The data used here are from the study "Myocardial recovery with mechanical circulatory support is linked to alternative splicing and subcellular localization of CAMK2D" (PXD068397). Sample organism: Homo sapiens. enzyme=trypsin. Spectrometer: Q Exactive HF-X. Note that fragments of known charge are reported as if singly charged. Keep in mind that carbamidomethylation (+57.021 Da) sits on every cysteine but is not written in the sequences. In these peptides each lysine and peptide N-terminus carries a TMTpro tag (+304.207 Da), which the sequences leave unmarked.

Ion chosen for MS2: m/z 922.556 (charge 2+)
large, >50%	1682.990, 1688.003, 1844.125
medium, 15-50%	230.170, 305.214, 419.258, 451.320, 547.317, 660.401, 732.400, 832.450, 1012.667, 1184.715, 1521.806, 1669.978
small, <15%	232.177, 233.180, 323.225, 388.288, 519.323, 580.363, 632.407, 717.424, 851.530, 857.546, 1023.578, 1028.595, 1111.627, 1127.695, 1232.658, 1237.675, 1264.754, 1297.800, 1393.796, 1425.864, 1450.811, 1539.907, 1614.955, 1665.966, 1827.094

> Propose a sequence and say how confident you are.
NQIGDKEK
Reliability: 0.99

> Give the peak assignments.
{"intact tag": 305.21, "b1": 419.26, "y1": 451.32, "a2": 519.32, "b2": 547.32, "y2": 580.36, "a3": 632.41, "b3": 660.40, "b4": 717.42, "b5": 832.45, "y3": 1012.67, "y4": 1127.70, "y5": 1184.72, "b6": 1264.75, "y6": 1297.80, "b7": 1393.80, "y7": 1425.86}